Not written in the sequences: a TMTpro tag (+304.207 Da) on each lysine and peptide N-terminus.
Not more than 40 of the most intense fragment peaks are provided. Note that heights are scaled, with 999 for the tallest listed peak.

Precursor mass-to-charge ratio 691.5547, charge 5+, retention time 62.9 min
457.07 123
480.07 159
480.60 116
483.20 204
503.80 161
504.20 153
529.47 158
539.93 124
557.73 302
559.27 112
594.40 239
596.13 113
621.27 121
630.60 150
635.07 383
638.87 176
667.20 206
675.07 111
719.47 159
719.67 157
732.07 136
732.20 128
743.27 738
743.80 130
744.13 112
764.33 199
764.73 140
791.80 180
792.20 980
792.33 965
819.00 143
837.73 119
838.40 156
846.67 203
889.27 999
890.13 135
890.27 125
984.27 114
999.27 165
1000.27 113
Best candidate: FNKDQQSAFYEILNM(+15.99)PNLNEEQR with an M+1 precursor
P(correct): 75%
Alternatives: another sequence or form, probability 25%
Observed mass: 3452.737 Da (M+1 peak)
Interpreted peaks: b4²⁺ = 557.73; y16²⁺ or y8 = 999.27; y12²⁺ = 743.80; b11²⁺ = 984.27

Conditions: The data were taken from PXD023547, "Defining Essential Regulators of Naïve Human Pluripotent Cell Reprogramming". The sample originates from Homo sapiens. Sample details: material: pluripotent stem cell chromatin; extract: anti-PCGF3+5 chromatin immunoprecipitation (RIME). Peptides were produced with trypsin as the protease. Spectra from Orbitrap Fusion Lumos, fragmentation method CID. MS2 resolution: low (0.5 m/z tolerance).